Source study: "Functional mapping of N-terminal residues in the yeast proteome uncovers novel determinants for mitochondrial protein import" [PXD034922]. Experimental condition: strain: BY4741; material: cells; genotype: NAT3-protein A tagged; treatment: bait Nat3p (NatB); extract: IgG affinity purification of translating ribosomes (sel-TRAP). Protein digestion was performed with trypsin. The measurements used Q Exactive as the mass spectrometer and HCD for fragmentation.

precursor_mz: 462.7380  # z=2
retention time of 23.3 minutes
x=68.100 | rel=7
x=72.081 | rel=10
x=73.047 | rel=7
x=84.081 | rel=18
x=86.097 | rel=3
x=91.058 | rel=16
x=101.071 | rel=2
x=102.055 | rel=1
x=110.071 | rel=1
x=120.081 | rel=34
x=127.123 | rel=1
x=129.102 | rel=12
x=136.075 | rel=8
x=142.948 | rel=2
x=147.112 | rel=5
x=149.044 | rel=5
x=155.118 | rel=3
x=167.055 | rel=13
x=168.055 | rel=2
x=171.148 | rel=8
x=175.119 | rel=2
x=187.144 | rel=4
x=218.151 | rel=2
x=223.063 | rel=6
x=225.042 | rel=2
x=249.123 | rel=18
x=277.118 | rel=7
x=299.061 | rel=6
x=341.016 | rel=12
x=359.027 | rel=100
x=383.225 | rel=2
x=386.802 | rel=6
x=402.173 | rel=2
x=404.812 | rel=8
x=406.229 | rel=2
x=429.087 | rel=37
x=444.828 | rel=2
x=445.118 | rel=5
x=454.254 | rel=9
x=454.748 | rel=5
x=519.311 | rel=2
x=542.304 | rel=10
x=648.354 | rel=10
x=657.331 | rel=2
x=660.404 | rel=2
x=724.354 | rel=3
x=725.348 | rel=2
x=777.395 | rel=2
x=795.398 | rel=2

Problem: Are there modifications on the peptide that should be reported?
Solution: No, there is none to report.

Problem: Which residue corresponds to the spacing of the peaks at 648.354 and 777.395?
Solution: The gap equals 129.041 and corresponds to glutamate (E), which has a residue mass of 129.043.

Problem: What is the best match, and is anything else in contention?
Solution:
1) FEELSTAK (99%)

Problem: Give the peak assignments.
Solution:
120.081	immonium F
249.123	a2
84.081	immonium K-NH3
129.102	y1-H2O
648.354	y6
277.118	b2
147.112	y1
86.097	immonium L/I
519.311	y5
777.395	y7
406.229	y4
218.151	y2
102.055	immonium E